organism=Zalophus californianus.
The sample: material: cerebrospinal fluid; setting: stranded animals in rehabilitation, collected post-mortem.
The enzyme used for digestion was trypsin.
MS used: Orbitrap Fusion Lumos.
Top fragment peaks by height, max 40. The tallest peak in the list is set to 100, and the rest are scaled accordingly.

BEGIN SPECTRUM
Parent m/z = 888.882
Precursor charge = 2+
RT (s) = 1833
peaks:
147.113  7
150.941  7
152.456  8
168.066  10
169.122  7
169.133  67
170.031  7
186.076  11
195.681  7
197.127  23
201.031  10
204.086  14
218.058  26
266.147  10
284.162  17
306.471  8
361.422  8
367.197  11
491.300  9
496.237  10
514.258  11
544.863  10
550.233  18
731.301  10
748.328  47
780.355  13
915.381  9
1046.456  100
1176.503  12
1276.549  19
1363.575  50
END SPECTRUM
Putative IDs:
1. GC[Carbamidomethyl]PVSTEPSNPTC[Carbamidomethyl]ENK - 0.99
Calculated mass: 1775.7454 Da
Intensity explained: 72%
Bonds covered: 8 of 15
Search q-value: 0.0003
Protein match: Holocytochrome c-type synthase (LOC113931147, A0A6J2E7K2)
Location: 38-53
Ions assigned:
147.113,y1
169.133,int(PV-CO)
197.127,int(PV)
218.058,b2
266.147,int(PVS-H2O)
284.162,int(PVS)
550.233,y4
731.301,b7
748.328,y6
780.355,y14 2+
915.381,b9
1046.456,y9
1276.549,y11
1363.575,y12